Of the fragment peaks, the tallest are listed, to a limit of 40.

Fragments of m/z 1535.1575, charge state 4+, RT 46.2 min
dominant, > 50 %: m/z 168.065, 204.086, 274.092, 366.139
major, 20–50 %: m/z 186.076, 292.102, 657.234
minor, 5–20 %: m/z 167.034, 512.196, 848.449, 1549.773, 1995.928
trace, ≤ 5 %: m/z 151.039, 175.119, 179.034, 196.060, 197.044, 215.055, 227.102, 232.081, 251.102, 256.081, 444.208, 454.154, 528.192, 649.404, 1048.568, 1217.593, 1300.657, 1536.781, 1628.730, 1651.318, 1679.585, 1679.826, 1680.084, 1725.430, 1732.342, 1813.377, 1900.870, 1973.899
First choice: unknown
Precursor neutral mass: 6136.601 Da

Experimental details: Cleavage enzyme: trypsin. Fragmentation used: HCD.